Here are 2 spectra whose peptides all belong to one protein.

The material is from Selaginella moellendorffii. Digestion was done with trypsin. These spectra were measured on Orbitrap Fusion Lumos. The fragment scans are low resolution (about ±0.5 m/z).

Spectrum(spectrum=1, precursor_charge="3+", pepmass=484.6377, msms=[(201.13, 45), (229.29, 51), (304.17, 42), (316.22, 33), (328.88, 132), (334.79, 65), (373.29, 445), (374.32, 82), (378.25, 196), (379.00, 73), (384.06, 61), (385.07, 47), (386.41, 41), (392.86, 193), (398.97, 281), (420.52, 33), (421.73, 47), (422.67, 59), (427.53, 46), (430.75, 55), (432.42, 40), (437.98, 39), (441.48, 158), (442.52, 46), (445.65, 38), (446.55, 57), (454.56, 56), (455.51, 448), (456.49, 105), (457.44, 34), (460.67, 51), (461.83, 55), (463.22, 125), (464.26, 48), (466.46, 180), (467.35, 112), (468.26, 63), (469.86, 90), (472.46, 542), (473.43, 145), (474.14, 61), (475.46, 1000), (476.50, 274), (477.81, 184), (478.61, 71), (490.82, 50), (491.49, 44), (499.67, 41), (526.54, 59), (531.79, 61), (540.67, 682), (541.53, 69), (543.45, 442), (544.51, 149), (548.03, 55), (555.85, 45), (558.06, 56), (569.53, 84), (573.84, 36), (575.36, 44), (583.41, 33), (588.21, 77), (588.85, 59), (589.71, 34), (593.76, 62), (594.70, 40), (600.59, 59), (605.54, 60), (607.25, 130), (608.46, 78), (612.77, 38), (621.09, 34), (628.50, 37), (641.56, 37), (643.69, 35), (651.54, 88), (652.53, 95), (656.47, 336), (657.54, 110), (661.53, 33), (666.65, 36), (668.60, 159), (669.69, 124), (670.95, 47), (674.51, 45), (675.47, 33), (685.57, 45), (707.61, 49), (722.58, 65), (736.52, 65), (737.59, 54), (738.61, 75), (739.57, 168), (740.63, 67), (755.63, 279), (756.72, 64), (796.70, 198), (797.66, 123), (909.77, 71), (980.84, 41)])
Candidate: DKVILVQIAVPTR
Probability correct: 0.99
Peak identities: 373.29 y3, 472.46 y4, 543.45 y5, 656.47 y6, 328.88 y6²⁺, 392.86 y7²⁺, 569.53 b5, 668.60 b6, 796.70 b7, 398.97 b7²⁺, 909.77 b8, 455.51 b8²⁺, 980.84 b9, 540.67 b10²⁺, 374.32 y3 iso1, 473.43 y4 iso1, 544.51 y5 iso1, 657.54 y6 iso1, 797.66 b7 iso1

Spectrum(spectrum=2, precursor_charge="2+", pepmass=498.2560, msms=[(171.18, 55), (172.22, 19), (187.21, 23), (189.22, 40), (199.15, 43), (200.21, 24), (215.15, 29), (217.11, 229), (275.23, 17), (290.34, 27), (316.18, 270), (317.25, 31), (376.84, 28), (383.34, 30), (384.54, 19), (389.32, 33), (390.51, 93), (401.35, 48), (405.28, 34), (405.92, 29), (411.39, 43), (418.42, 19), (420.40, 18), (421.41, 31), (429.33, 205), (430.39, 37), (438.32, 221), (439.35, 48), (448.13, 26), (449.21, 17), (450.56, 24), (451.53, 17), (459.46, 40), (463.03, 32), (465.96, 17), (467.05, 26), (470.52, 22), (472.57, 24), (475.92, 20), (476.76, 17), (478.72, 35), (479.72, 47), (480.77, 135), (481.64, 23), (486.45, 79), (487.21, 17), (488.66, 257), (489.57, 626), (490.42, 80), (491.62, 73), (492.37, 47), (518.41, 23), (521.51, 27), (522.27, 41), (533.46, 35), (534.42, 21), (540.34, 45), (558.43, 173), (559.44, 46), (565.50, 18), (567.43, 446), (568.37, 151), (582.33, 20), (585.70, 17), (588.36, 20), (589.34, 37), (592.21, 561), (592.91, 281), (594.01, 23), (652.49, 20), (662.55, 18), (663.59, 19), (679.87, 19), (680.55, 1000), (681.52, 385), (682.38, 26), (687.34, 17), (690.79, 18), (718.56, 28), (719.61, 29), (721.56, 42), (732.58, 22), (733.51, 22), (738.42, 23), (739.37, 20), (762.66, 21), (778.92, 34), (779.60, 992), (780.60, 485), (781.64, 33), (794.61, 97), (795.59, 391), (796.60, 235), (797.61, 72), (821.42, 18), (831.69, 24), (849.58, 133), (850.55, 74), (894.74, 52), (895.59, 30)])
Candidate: TDVLEYQK
Probability correct: 0.99
Peak identities: 438.32 y3, 567.43 y4, 680.55 y5, 779.60 y6, 390.51 y6²⁺, 217.11 b2, 316.18 b3, 429.33 b4, 558.43 b5, 721.56 b6, 849.58 b7, 199.15 b2-H2O, 411.39 b4-H2O, 540.34 b5-H2O, 189.22 a2, 489.57 parent-H2O²⁺, 430.39 b4 iso1, 439.35 y3 iso1, 559.44 b5 iso1, 568.37 y4 iso1, 681.52 y5 iso1, 780.60 y6 iso1, 850.55 b7 iso1

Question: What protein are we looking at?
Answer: alpha,alpha-trehalose-phosphate synthase (UDP-forming) (TPS2, D8T2E5).

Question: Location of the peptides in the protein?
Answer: DKVILVQIAVPTR (423-435), TDVLEYQK (436-443).

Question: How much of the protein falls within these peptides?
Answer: 2% coverage, from 21 of 991 residues.